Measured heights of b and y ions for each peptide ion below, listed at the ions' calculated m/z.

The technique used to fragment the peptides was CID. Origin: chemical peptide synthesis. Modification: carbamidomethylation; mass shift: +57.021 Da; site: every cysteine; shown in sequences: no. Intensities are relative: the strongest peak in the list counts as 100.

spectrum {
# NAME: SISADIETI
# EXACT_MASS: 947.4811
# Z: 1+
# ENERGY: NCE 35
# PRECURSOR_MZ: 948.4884
288.155 (1)[b3+] 359.193 (2)[b4+] 362.192 (1)[y3+] 474.219 (14)[b5+] 475.276 (3)[y4+] 587.304 (35)[b6+]
590.303 (4)[y5+] 661.340 (7)[y6+] 716.346 (56)[b7+] 748.372 (30)[y7+] 817.394 (100)[b8+]
}

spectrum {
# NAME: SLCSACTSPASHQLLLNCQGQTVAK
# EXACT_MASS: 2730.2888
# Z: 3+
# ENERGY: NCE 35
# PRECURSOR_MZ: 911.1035
302.177 (1)[y6++] 317.218 (5)[y3+] 361.154 (6)[b3+] 366.206 (1)[y7++] 418.266 (13)[y4+] 446.221 (3)[y8++]
448.186 (2)[b4+] 503.243 (7)[y9++] 519.223 (6)[b5+] 546.325 (3)[y5+] 559.785 (9)[y10++] 603.346 (26)[y6+]
616.327 (12)[y11++] 630.261 (1)[b12++] 679.254 (6)[b6+] 694.290 (3)[b13++] 731.405 (19)[y7+] 736.898 (12)[y13++]
750.832 (25)[b14++] 780.302 (7)[b7+] 805.428 (8)[y14++] 807.374 (46)[b15++] 848.944 (20)[y15++] 863.916 (52)[b16++]
867.333 (11)[b8+] 884.462 (6)[y16++] 891.435 (45)[y8+] 920.938 (1)[b17++] 932.989 (87)[y17++] 964.386 (1)[b9+]
976.505 (76)[y18++] 1000.953 (21)[b18++] 1005.478 (100)[y9+] 1027.028 (73)[y19++] 1035.423 (3)[b10+] 1064.982 (21)[b19++]
1118.562 (68)[y10+] 1122.455 (3)[b11+] 1142.562 (67)[y21++] 1231.646 (32)[y11+] 1259.514 (5)[b12+] 1266.094 (70)[y23++]
1322.636 (1)[y24++] 1344.730 (4)[y12+] 1387.573 (1)[b13+] 1472.789 (1)[y13+] 1500.657 (7)[b14+] 1609.848 (1)[y14+]
1613.741 (6)[b15+] 1696.880 (1)[y15+] 1726.825 (4)[b16+] 1767.917 (1)[y16+] 1840.868 (1)[b17+] 1864.970 (1)[y17+]
}

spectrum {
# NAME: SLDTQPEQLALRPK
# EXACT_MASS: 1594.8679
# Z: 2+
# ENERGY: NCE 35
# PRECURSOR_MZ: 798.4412
244.166 (2)[y2+] 316.150 (2)[b3+] 400.267 (7)[y3+] 413.269 (1)[y7++] 417.198 (5)[b4+] 513.351 (7)[y4+]
526.317 (10)[y9++] 545.257 (5)[b5+] 584.388 (13)[y5+] 590.346 (6)[y10++] 640.870 (21)[y11++] 642.309 (1)[b6+]
697.472 (6)[y6+] 698.383 (17)[y12++] 725.388 (2)[b13++] 754.925 (3)[y13++] 771.352 (9)[b7+] 825.531 (9)[y7+]
899.411 (2)[b8+] 954.573 (4)[y8+] 1012.495 (4)[b9+] 1051.626 (100)[y9+] 1083.532 (2)[b10+] 1179.684 (5)[y10+]
1196.616 (2)[b11+] 1352.717 (14)[b12+] 1395.759 (1)[y12+] 1449.770 (1)[b13+]
}

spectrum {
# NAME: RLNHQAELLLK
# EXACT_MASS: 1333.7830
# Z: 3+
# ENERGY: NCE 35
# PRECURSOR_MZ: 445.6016
147.113 (16)[y1+] 187.144 (1)[y3++] 260.197 (16)[y2+] 261.151 (28)[b4++] 308.207 (1)[y5++] 325.180 (100)[b5++]
360.699 (24)[b6++] 373.281 (14)[y3+] 384.235 (25)[b3+] 407.755 (35)[y7++] 425.220 (38)[b7++] 476.285 (10)[y8++]
481.762 (82)[b8++] 486.365 (15)[y4+] 521.294 (83)[b4+] 533.306 (3)[y9++] 538.304 (56)[b9++] 594.846 (19)[b10++]
615.408 (24)[y5+] 649.353 (3)[b5+] 686.445 (76)[y6+] 720.390 (1)[b6+] 814.503 (15)[y7+] 849.433 (1)[b7+]
951.562 (1)[y8+] 962.517 (2)[b8+] 1065.605 (1)[y9+] 1075.601 (2)[b9+]
}

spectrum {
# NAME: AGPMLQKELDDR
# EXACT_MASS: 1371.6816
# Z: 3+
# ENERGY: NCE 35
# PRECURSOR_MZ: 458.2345
129.066 (1)[b2+] 175.119 (3)[y1+] 203.090 (1)[y3++] 226.119 (3)[b3+] 259.632 (4)[y4++] 290.146 (23)[y2+]
324.153 (1)[y5++] 357.159 (6)[b4+] 388.201 (15)[y6++] 405.173 (32)[y3+] 428.223 (27)[b8++] 452.230 (8)[y7++]
470.243 (12)[b5+] 484.765 (14)[b9++] 508.772 (25)[y8++] 518.257 (22)[y4+] 542.279 (9)[b10++] 574.292 (13)[y9++]
598.302 (9)[b6+] 599.792 (5)[b11++] 622.819 (100)[y10++] 647.299 (10)[y5+] 651.330 (23)[y11++] 726.397 (2)[b7+]
775.394 (1)[y6+] 855.439 (4)[b8+] 968.523 (1)[b9+]
}

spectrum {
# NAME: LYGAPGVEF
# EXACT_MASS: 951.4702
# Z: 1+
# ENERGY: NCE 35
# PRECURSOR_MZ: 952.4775
277.155 (1)[b2+] 295.129 (1)[y2+] 334.176 (1)[b3+] 394.197 (1)[y3+] 405.213 (1)[b4+] 451.219 (1)[y4+]
502.266 (1)[b5+] 548.271 (100)[y5+] 559.287 (2)[b6+] 619.309 (6)[y6+] 658.356 (27)[b7+] 676.330 (6)[y7+]
787.398 (24)[b8+] 839.393 (1)[y8+]
}

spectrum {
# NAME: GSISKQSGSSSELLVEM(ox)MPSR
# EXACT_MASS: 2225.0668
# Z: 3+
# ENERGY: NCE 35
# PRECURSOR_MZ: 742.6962
237.140 (1)[b5++] 258.145 (2)[b3+] 262.151 (3)[y2+] 301.169 (1)[b6++] 319.143 (1)[y5++] 345.177 (3)[b4+]
359.204 (45)[y3+] 373.196 (1)[b8++] 383.665 (7)[y6++] 416.712 (4)[b9++] 433.199 (7)[y7++] 460.228 (3)[b10++]
473.272 (7)[b5+] 489.741 (7)[y8++] 490.244 (42)[y4+] 546.283 (4)[y9++] 568.265 (10)[b12++] 601.330 (9)[b6+]
610.804 (11)[y10++] 624.807 (27)[b13++] 637.280 (59)[y5+] 654.320 (6)[y11++] 681.349 (54)[b14++] 688.362 (7)[b7+]
730.883 (59)[b15++] 766.322 (76)[y6+] 769.863 (6)[y14++] 795.404 (31)[b16++] 813.379 (3)[y15++] 832.416 (4)[b9+]
865.391 (68)[y7+] 868.922 (49)[b17++] 877.408 (4)[y16++] 919.448 (1)[b10+] 934.442 (100)[b18++] 941.456 (2)[y17++]
978.475 (22)[y8+] 982.969 (9)[b19++] 984.972 (9)[y18++] 1006.480 (2)[b11+] 1026.485 (10)[b20++] 1091.559 (4)[y9+]
1135.523 (5)[b12+] 1248.607 (8)[b13+] 1307.633 (1)[y11+] 1361.691 (2)[b14+] 1460.759 (1)[b15+]
}

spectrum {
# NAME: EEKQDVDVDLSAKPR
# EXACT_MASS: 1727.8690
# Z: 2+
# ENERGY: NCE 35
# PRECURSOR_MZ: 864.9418
259.092 (1)[b2+] 272.172 (13)[y2+] 387.187 (2)[b3+] 400.267 (10)[y3+] 443.261 (1)[y8++] 471.304 (12)[y4+]
472.222 (2)[b8++] 500.775 (1)[y9++] 515.246 (8)[b4+] 550.309 (1)[y10++] 558.336 (30)[y5+] 586.278 (4)[b10++]
607.822 (1)[y11++] 630.273 (13)[b5+] 665.312 (1)[b12++] 671.420 (100)[y6+] 671.852 (100)[y12++] 729.341 (10)[b6+]
729.360 (10)[b13++] 735.899 (70)[y13++] 777.886 (1)[b14++] 786.447 (52)[y7+] 800.420 (36)[y14++] 844.368 (21)[b7+]
885.515 (72)[y8+] 943.437 (7)[b8+] 1000.542 (88)[y9+] 1058.464 (29)[b9+] 1099.611 (60)[y10+] 1171.548 (5)[b10+]
1214.638 (54)[y11+] 1258.580 (3)[b11+] 1329.617 (5)[b12+] 1342.696 (27)[y12+] 1457.712 (14)[b13+] 1470.791 (1)[y13+]
1554.765 (1)[b14+]
}

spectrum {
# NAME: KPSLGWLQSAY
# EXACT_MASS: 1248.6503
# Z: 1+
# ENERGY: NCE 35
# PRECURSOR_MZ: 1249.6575
426.271 (4)[b4+] 468.209 (3)[y4+] 483.293 (2)[b5+] 581.293 (3)[y5+] 669.372 (21)[b6+] 767.372 (2)[y6+]
782.456 (43)[b7+] 824.394 (2)[y7+] 910.515 (42)[b8+] 937.478 (7)[y8+] 997.547 (30)[b9+] 1024.510 (20)[y9+]
1068.584 (100)[b10+] 1121.563 (26)[y10+]
}

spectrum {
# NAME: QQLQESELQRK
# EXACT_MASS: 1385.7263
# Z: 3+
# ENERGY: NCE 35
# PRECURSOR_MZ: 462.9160
147.113 (1)[y1+] 152.111 (1)[y2++] 216.140 (1)[y3++] 257.124 (2)[b2+] 272.682 (12)[y4++] 337.203 (5)[y5++]
370.208 (5)[b3+] 380.719 (29)[y6++] 431.272 (7)[y3+] 445.241 (62)[y7++] 498.267 (1)[b4+] 509.270 (96)[y8++]
544.357 (5)[y4+] 565.812 (100)[y9++] 620.818 (5)[b10++] 627.310 (2)[b5+] 629.841 (5)[y10++] 673.399 (1)[y5+]
714.342 (2)[b6+] 760.431 (1)[y6+] 843.384 (1)[b7+] 889.474 (1)[y7+] 1017.532 (1)[y8+]
}